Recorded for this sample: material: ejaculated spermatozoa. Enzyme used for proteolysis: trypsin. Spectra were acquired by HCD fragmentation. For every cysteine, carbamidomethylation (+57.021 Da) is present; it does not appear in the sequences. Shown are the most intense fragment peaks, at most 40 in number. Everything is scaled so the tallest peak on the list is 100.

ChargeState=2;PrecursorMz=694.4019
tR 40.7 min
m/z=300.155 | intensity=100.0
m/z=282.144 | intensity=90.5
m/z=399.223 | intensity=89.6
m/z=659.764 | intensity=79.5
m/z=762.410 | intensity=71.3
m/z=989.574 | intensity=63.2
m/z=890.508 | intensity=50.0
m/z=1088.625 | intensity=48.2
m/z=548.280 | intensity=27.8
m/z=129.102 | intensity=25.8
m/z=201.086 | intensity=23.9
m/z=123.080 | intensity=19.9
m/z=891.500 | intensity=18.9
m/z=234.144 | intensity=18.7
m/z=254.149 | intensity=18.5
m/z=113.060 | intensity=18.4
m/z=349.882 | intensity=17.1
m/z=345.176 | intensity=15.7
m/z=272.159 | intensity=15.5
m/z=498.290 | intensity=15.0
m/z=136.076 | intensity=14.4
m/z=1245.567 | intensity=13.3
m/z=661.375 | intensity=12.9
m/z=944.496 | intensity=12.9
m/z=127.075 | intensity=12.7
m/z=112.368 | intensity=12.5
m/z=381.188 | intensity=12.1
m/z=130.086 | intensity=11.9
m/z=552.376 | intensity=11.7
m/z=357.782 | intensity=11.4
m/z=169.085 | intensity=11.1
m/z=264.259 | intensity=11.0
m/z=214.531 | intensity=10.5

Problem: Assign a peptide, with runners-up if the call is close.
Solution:
- [Acetyl]-ASVVVKTIWQSK [0.99]

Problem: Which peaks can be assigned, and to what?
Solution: 129.102 = y_1-H2O, 130.086 = y_1-NH3, 201.086 = b_2, 234.144 = y_2, 272.159 = a_3, 282.144 = b_3-H2O, 300.155 = b_3, 345.176 = y_3-NH3, 399.223 = b_4, 498.290 = b_5, 548.280 = y_4, 762.410 = y_6, 890.508 = y_7, 989.574 = y_8